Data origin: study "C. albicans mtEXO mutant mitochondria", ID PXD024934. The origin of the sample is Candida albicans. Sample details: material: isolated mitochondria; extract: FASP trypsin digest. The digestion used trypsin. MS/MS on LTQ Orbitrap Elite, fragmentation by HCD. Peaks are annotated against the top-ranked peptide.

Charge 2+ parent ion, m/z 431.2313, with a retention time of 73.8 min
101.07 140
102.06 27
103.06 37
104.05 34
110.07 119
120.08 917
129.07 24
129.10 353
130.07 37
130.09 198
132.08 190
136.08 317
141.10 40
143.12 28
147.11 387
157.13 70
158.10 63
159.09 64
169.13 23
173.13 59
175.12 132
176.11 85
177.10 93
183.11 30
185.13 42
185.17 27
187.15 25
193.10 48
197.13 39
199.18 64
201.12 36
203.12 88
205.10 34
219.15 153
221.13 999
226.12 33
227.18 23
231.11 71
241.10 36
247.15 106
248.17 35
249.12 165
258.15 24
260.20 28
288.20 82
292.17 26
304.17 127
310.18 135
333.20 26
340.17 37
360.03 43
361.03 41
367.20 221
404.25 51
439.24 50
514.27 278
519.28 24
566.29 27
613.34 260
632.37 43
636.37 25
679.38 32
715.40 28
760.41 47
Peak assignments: y1 +K = 147.11 | y2 +Y = 310.18 | y3 +G = 367.20 | y4 +F = 514.27 | y5 +V = 613.34 | y6 +F = 760.41 | b2 +TF = 249.12 | y1-18 = 129.10 | y1-17 = 130.09 | y2-18 = 292.17 | b2-18 = 231.11 | a2 = 221.13 | int. FG-28 = 177.10 | int. FG = 205.10 | int. FV-28 = 219.15 | int. FV = 247.15 | int. VFG = 304.17 | imm. F = 120.08 | imm. Y = 136.08
Leading candidate: TFVFGYK (0.99)
Molecular formula: C44H60N8O10 | Calculated mass: 860.4432 Da | Precursor error: +5.6 ppm | Bond coverage: 6 of 6 | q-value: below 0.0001 | Protein's organism: Candida albicans | Stretches of unproven order: none